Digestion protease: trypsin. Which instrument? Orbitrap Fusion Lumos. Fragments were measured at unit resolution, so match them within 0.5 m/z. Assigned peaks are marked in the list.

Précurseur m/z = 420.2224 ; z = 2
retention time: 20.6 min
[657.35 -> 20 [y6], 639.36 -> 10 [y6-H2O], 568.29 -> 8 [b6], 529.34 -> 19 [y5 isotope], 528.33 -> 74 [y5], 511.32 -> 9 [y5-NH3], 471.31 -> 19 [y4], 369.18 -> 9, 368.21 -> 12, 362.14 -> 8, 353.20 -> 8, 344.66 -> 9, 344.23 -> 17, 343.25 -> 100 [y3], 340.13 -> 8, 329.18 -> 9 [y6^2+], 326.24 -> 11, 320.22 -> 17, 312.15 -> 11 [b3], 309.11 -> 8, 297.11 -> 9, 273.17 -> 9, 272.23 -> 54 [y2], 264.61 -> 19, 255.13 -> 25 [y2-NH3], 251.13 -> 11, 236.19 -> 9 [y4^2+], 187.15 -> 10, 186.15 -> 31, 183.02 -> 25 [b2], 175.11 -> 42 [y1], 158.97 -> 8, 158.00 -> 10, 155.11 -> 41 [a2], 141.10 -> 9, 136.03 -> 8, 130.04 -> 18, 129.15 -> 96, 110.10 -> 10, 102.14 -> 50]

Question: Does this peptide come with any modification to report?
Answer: Reportable modification: yes; cyclisation to pyroglutamate on the N-terminus.

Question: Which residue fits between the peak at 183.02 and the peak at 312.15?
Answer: The spacing comes out at 129.13. That corresponds to glutamate (E), residue mass 129.04.

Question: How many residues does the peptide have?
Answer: 8 residues long.

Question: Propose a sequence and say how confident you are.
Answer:
1. (pyro)-QAEGKAPR, probability 0.99

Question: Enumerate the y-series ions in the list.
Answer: y1, y2, y3, y4, y5 and y6.

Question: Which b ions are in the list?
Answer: b2, b3 and b6.